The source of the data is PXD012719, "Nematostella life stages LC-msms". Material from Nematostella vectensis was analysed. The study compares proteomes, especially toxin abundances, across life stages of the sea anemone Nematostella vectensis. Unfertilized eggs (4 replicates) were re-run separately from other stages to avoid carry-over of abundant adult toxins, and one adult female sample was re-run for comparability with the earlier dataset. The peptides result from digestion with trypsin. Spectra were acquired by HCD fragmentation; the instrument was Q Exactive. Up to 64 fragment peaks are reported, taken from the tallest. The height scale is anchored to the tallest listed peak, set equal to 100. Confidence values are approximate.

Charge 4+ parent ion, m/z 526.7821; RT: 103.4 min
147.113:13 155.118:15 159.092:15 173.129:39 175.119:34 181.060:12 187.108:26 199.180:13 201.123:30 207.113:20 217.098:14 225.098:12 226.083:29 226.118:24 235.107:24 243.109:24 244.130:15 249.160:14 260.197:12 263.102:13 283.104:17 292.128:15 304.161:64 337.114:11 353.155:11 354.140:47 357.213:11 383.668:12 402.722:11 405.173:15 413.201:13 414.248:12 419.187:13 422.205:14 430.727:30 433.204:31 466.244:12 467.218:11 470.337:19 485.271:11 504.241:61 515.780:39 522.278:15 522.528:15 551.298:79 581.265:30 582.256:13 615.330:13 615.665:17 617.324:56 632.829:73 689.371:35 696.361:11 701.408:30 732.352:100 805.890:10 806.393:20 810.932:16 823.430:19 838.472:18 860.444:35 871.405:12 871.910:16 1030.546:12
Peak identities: 175.119 is y1+ +R, 304.161 is y2+ +E, 433.204 is y3+ +E, 504.241 is y4+ +A, 617.324 is y5+ +L, 732.352 is y6+ +D, 860.444 is y7+ +K, 430.727 is y7++, 1030.546 is y9+ +GL, 515.780 is y9++, 551.298 is y10++ +A, 632.829 is y11++ +Y, 689.371 is y12++ +L, 810.932 is y14++ +DK, 243.109 is b2+ +QN, 225.098 is b2-H2O+, 226.083 is b2-NH3+, 353.155 is b3-H2O+, 354.140 is b3-NH3+, 466.244 is b4-H2O+, 581.265 is b5-H2O+, 582.256 is b5-NH3+, 823.430 is b7-NH3+, 522.278 is parent-H2O++++, 522.528 is parent-NH3++++, 207.113 is int YA-CO, 235.107 is int YA, 244.130 is int DK, 292.128 is int YAG, 357.213 is int IDK, 485.271 is int QIDK
Top hit: QNQIDKLYAGLKDLAEER (confidence 99%)
Elemental formula: C91H150N26O31
Theoretical neutral mass: 2103.0960 Da
Precursor error: +1.5 ppm
Bond coverage: 13 of 17
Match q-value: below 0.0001
Organism: Nematostella vectensis
Residues whose order the peaks leave open: Q1-N2, Q3-I4, D5-K6, G10-L11